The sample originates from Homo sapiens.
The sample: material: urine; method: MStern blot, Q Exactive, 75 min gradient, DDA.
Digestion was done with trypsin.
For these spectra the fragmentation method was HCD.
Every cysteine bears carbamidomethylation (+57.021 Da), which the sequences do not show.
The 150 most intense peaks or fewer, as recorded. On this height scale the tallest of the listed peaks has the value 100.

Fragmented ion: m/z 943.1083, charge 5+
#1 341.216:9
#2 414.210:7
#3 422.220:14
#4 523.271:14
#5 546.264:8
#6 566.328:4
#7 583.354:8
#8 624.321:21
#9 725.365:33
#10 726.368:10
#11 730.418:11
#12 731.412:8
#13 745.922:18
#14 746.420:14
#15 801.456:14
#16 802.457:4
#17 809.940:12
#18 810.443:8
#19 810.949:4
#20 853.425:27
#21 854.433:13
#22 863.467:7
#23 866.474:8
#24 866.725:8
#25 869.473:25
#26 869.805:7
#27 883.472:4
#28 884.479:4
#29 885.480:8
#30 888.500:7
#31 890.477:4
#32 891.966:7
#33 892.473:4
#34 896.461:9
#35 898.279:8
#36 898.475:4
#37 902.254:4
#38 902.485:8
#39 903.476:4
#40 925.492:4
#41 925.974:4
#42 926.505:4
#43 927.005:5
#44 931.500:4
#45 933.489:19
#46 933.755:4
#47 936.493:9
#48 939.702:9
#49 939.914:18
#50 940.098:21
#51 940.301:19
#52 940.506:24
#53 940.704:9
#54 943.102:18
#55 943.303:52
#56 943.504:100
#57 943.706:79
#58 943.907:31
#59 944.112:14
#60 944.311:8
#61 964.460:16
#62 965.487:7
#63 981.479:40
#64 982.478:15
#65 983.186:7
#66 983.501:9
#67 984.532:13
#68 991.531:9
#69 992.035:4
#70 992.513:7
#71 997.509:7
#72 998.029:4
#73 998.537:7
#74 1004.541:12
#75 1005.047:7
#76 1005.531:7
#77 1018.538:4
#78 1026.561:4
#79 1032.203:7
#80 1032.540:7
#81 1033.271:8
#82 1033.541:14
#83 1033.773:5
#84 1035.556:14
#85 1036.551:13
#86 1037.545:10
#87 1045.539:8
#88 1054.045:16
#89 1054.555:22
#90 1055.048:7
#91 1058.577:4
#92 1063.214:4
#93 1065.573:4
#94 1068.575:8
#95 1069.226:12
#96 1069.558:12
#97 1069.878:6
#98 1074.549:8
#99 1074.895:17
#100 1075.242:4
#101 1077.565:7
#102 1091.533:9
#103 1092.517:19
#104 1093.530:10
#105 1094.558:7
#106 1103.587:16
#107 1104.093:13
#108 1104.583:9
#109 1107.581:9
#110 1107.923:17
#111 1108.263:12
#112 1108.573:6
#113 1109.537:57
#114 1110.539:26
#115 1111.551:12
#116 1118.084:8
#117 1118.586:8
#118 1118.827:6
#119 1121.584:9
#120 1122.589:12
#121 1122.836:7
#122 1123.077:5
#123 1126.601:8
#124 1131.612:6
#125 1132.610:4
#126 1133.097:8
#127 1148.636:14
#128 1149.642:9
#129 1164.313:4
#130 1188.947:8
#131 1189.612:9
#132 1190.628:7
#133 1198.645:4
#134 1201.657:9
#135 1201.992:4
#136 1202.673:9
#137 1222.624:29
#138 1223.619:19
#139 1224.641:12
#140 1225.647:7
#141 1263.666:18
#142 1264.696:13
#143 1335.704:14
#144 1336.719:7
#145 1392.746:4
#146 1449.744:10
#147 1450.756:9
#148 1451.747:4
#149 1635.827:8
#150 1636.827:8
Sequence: LLNNKFASFIDKVQFLEQQNKVLETKWNLLQQQTTTTSSK - 99%
Mods: none
Matched intensity: 63%
Cleavages seen: 30 of 39
Source protein: Keratin, type II cytoskeletal 4 (KRT4, P19013)
Protein positions: 143-182
Precursor neutral mass: 4710.505 Da
Stretches of unproven order: L1-N3, N4-K5, L16-E17, E24-K26, T37-K40
Peak identities: 943.504: prec 5+ 2nd isotope, 943.706: prec 5+ 3rd isotope, 1109.537: y10, 943.303: prec 5+ isotope, 981.479: y9, 725.365: y7, 1222.624: y11, 853.425: y8, 1110.539: y10 isotope, 1054.555: y18 2+ isotope, 624.321: y6, 1223.619: y11 isotope, 1092.517: y10-NH3, 1263.666: b11, 745.922: b13 2+, 943.102: prec 5+, 1107.923: y28 3+ isotope, 1054.045: y18 2+, 1103.587: y19 2+, 964.460: y9-NH3, 982.478: y9 isotope, 1148.636: b10, 422.220: y4, 523.271: y5, 801.456: b7, 746.420: b13 2+ isotope, 1335.704: y12, 1035.556: b9, 1036.551: b9 isotope, 1104.093: y19 2+ isotope, 854.433: y8 isotope, 809.940: b14 2+, 1224.641: y21 2+, 1111.551: y10 2nd isotope, 1004.541: b17 2+, 1108.263: y28 3+ 2nd isotope, 730.418: b6, 726.368: y7 isotope, 1093.530: y10-NH3 isotope, 1037.545: b9 2nd isotope, 1449.744: y13, 1091.533: y10-H2O, 1107.581: y28 3+, 1201.657: b30 3+, 1189.612: b20 2+, 341.216: b3, 1149.642: b10 isotope, 939.702: prec-NH3 5+, 1450.756: y13 isotope, 1635.827: y14, 810.443: b14 2+ isotope, 583.354: b5, 1045.539: y18-NH3 2+, 1636.827: y14 isotope, 1068.575: b18 2+, 1074.549: y27 3+, 546.264: y10-H2O 2+, 414.210: internal WNL, 1005.047: b17 2+ isotope, 1055.048: y18 2+ 2nd isotope, 997.509: y17 2+, 888.500: b8, 1131.612: b10-NH3, 810.949: b14 2+ 2nd isotope, 802.457: b7 isotope, 883.472: b15 2+, 1201.992: b30 3+ isotope, 566.328: b5-NH3, 931.500: b16-NH3 2+, 1018.538: b9-NH3, 1132.610: b10-NH3 isotope, 1451.747: y13 2nd isotope